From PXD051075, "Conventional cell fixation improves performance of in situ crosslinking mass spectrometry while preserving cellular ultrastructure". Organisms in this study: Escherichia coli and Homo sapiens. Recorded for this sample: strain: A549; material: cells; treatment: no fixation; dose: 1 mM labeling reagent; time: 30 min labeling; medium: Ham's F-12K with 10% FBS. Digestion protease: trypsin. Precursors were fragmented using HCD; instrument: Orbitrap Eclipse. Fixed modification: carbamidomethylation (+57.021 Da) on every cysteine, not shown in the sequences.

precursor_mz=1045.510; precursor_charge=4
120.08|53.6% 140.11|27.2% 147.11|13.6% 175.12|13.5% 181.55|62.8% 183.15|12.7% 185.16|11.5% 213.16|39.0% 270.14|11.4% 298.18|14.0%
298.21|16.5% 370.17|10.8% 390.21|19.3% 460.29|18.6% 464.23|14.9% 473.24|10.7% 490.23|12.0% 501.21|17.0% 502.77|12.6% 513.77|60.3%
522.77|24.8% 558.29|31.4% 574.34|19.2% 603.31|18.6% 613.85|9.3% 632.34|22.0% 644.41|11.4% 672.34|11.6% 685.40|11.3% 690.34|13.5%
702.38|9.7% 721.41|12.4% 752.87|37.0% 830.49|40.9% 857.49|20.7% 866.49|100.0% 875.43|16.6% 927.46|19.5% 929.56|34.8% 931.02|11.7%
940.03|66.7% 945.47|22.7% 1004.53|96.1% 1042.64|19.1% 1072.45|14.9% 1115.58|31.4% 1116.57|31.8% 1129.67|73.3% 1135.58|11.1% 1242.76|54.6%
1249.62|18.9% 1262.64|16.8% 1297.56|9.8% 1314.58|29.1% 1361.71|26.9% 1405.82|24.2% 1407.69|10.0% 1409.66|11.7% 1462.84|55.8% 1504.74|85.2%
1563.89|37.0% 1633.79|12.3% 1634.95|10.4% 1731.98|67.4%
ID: K(+56.03)IGYNPDTVAFVPISGWNGDNMLEPSANMPWFK(+56.03)GWK (prob. 0.35); else (+56.03)-KIGYNPDTVAFVPISGWNGDNMLEPSANMPWFK(+56.03)GWK (prob. 0.05)
Too few site-determining ions to place the modification firmly.
Measured neutral mass: 4178.011 Da
Ion assignments (top candidate): Imm-F at 120.08; y1 at 147.11; int(PIS) at 298.18; b2 at 298.21; int(PSAN) at 370.17; y3 at 390.21; b8-H2O^2 at 464.23; b8^2 at 473.24; int(PSANM) at 501.21; y7^2 at 502.77; b9-H2O^2 at 513.77; b9^2 at 522.77; b10^2 at 558.29; y4 at 574.34; b5 at 632.34; y5 at 721.41; y12^2 at 752.87; b8-H2O at 927.46; b8 at 945.47; y7 at 1004.53; b10 at 1115.58; b10 isotope at 1116.57; y8 at 1135.58; y9 at 1249.62; b11 at 1262.64; b12 at 1361.71; y11 at 1407.69; y24^2 at 1409.66; y12 at 1504.74; y13 at 1633.79